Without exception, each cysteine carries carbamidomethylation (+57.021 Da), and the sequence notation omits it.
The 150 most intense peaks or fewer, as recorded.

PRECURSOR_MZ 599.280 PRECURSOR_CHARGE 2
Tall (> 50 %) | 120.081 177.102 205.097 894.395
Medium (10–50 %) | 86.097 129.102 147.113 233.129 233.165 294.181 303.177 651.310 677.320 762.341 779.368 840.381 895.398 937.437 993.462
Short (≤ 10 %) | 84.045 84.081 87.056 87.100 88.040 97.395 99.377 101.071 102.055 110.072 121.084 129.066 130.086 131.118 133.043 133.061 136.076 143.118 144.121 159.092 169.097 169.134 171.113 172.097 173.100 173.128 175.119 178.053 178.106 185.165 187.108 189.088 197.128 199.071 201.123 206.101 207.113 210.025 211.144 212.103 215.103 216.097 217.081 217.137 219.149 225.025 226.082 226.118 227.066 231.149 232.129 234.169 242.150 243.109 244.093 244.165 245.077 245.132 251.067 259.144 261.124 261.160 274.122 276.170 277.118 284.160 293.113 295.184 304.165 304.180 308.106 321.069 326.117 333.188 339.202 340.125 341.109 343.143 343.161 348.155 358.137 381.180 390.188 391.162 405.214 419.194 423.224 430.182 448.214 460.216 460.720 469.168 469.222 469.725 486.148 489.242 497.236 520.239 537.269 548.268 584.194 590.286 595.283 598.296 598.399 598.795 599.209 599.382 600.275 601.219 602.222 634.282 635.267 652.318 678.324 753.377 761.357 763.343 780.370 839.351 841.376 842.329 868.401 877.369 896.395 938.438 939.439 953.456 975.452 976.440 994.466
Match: GFVDQNNEFK
Estimated confidence: almost certain, 99%
Mods: none; Monoisotopic mass: 1196.5462 Da; Organism: Porites lobata; Precursor neutral mass: 1196.545 Da
What each peak is: 147.11: y1, 294.18: y2, 423.22: y3, 537.27: y4, 651.31: y5, 779.37: y6, 390.19: y6^2+, 894.40: y7, 993.46: y8, 497.24: y8^2+, 205.10: b2, 304.17: b3, 419.19: b4, 129.10: y1-H2O, 130.09: y1-NH3, 405.21: y3-H2O, 520.24: y4-NH3, 634.28: y5-NH3, 761.36: y6-H2O, 762.34: y6-NH3, 381.18: y6-H2O^2+, 877.37: y7-NH3, 975.45: y8-H2O, 976.44: y8-NH3, 177.10: a2, 276.17: a3, 187.11: internal VD-CO, 215.10: internal VD, 216.10: internal DQ-CO, 243.11: internal QN, 244.09: internal DQ, 277.12: internal EF, 343.16: internal VDQ, 358.14: internal DQN, 391.16: internal NEF, 84.05: E-H2O immonium, 84.08: K-NH3 immonium, 87.06: N immonium, 88.04: D immonium, 101.07: Q immonium, 102.06: E immonium, 120.08: F immonium, 121.08: F immonium isotope, 178.11: a2 isotope, 206.10: b2 isotope, 295.18: y2 isotope, 652.32: y5 isotope, 763.34: y6-NH3 isotope, 780.37: y6 isotope, 895.40: y7 isotope, 896.40: y7 2nd isotope, 994.47: y8 isotope
Probable second peptide in the scan: FLPYSTADQR (2+), giving 175.12: y1, 261.16: b2, 303.18: y2, 489.24: y4, 590.29: y5, 677.32: y6, 840.38: y7, 937.44: y8

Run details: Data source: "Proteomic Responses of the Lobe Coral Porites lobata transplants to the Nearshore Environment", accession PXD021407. Organism(s): Porites lobata. Experimental condition: material: coral fragment; extract: host S9 post-mitochondrial protein fraction, tryptic digest. Protease for the digest: trypsin. For these measurements the instrument was Q Exactive and fragmentation was done by HCD.